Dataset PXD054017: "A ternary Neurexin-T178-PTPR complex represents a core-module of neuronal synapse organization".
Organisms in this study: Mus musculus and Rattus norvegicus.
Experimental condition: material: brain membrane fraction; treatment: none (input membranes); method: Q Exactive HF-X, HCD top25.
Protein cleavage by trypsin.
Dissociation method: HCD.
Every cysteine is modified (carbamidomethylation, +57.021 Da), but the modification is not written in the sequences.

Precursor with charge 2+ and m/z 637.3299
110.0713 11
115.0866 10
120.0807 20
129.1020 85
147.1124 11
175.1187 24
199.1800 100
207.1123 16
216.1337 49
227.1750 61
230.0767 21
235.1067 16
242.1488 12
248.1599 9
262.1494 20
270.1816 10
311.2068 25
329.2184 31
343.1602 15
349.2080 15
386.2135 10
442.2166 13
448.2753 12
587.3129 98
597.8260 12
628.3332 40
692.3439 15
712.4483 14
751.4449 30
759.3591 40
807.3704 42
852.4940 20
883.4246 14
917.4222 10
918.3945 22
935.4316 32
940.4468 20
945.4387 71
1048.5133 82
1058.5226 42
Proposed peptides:
1. SKLWGDPVESR, probability 99%
Elemental formula: C56H88N16O18
Calculated monoisotopic mass: 1272.6463 Da
Share of listed intensity explained: 35%
Cleavages seen: 6 of 10
Neutral mass: 1272.645 Da
Peak labels:
ion	m/z
y1	175.1187
y2	262.1494
y5	587.3129
y7	759.3591
y8	945.4387
y9	1058.5226
b2	216.1337
b3	329.2184
y6-NH3++	343.1602
b3-H2O	311.2068
Further peaks fit a co-eluting peptide: IILQDEDVTTK/2 at m/z 637.85, with y1 147.1124, b2 227.1750, y2 248.1599, y3 349.2080, y4 448.2753, y6 692.3439, y7 807.3704, y8 935.4316, y9 1048.5133